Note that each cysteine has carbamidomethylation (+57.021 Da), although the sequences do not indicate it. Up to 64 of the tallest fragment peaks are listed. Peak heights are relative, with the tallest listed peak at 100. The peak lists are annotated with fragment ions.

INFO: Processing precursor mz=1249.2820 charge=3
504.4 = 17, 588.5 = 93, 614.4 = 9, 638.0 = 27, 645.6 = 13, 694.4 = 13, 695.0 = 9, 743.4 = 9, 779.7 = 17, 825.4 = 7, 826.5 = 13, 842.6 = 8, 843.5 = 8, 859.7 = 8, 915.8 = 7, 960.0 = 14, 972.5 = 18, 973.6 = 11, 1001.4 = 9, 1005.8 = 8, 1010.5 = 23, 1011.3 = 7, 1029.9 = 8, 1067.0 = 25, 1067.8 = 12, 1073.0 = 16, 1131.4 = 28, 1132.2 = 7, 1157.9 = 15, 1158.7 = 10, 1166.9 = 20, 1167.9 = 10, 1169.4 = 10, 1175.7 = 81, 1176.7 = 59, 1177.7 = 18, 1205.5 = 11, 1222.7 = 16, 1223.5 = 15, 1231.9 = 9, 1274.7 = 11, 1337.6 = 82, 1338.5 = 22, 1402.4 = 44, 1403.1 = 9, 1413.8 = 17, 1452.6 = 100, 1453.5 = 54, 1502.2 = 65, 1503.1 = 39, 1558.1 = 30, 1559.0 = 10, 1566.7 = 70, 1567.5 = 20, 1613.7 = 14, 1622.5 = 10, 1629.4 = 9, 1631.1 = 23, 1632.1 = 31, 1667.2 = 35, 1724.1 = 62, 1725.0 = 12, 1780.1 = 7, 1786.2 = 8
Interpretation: no confident match

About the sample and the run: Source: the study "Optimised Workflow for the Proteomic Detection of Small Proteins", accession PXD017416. Species of origin: Bacillus subtilis subsp. subtilis str. 168. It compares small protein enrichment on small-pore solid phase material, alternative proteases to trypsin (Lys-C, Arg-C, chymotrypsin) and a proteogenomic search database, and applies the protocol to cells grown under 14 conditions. Peptides were generated by digestion with trypsin. Fragmentation was done with CID. Low-resolution MS/MS; allow 0.5 m/z on fragment masses.